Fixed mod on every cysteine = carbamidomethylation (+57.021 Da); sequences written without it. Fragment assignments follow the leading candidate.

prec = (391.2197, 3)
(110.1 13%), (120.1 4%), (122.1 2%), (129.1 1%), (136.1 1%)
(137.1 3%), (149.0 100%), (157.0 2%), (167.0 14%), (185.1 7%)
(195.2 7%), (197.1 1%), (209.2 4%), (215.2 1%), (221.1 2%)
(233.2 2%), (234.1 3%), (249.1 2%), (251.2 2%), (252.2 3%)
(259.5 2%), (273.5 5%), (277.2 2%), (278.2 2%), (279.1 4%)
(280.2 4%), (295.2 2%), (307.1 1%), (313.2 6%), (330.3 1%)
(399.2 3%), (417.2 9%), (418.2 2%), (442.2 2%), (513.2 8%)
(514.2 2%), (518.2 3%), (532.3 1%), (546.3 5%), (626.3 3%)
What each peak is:
- immonium H, 110.1
- y2^2, 157.0
- y1-H2O, 167.0
- y1, 185.1
- b3^2, 209.2
- a2, 252.2
- b2, 280.2
- y2-H2O, 295.2
- y2, 313.2
- b3-H2O, 399.2
- b3, 417.2
- b3 isotope, 418.2
- y3, 442.2
- y4, 513.2
- y4 isotope, 514.2
- b4, 546.3
- y5, 626.3
Plausible peptides:
1) R(+10)LHELAEQR(+10) | almost certain
Species: Homo sapiens
Measured neutral mass: 1170.637 Da
Order taken from the database: R1-L2

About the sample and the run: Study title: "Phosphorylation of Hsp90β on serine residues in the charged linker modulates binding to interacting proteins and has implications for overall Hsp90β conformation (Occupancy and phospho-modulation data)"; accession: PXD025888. Taxon: Homo sapiens. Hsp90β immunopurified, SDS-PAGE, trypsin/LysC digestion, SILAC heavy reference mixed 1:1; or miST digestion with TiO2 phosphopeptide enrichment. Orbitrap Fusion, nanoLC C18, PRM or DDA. Acquisition instrument: Orbitrap Fusion. The fragment scans are low resolution (about ±0.5 m/z).